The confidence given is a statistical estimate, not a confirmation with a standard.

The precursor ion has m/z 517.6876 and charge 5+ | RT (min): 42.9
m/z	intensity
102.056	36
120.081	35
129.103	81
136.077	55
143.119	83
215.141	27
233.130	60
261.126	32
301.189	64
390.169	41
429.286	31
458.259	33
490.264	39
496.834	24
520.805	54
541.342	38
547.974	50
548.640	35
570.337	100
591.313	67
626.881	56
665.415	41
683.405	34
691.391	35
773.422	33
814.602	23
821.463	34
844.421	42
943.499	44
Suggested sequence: GLKIEMDGVPYEIVDFLHVKPGK (confidence 90%)
Calculated monoisotopic mass: 2583.3771 Da
Precursor mass error: +9.5 ppm
Bond coverage: 10 of 22
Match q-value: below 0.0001
Source protein: Elongation factor P (efp, A0A4V0YQX5)
Position in protein: 10-32
Neutral mass: 2583.402 Da
Peak annotations: 570.337 -> y10 2+; 143.119 -> a2; 129.103 -> y1-H2O; 301.189 -> y3; 233.130 -> int. PY-CO; 626.881 -> y11 2+; 136.077 -> imm Y; 520.805 -> y9 2+; 547.974 -> y14 3+; 943.499 -> b9; 844.421 -> b8; 665.415 -> y6; 390.169 -> int. PYE; 541.342 -> b5; 102.056 -> imm E; 691.391 -> y12 2+; 120.081 -> imm F; 821.463 -> y14 2+; 261.126 -> int. PY; 429.286 -> y4; 215.141 -> y4 2+

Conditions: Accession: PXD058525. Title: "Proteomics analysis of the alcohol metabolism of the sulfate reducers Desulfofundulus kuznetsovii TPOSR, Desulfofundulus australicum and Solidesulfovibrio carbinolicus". The sample: material: cells; genotype: wild type; treatment: electron donor: methanol; dose: 20 mM; medium: sulfate basal medium with cobalt and vitamin B12; time: mid-exponential phase. The digestion used trypsin. Fragmentation: HCD; instrument: Orbitrap Exploris 480.